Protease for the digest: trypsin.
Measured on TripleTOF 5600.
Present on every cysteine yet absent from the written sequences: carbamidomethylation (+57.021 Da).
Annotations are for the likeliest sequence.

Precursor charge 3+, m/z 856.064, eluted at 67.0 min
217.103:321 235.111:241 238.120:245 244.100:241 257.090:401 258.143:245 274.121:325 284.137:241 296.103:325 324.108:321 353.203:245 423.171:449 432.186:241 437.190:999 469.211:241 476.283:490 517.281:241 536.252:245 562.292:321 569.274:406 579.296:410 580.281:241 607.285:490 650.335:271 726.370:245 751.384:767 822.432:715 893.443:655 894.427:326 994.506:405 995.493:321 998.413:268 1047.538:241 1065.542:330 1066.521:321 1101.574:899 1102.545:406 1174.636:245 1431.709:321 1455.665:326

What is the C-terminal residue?
Lysine (K).

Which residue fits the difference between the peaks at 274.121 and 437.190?
That is a gap of 163.069, so it matches tyrosine (Y) (residue mass 163.063).

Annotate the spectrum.
650.335 (y6), 751.384 (y7 +T), 822.432 (y8 +A), 893.443 (y9 +A), 994.506 (y10 +T), 1065.542 (y11 +A), 1455.665 (y14 +NEM(ox)), 274.121 (b2 +LC), 437.190 (b3 +Y), 536.252 (b4 +V), 607.285 (b5 +A), 258.143 (y2-H2O), 1047.538 (y11-H2O), 579.296 (a5), 423.171 (internal CYV)

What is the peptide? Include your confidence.
1. LCYVALDFENEM(ox)ATAATSSSLEK, 0.99

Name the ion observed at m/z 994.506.
m/z: 994.506 | Ion: y10 | Description: the last 10 residues (TAATSSSLEK), charge 1+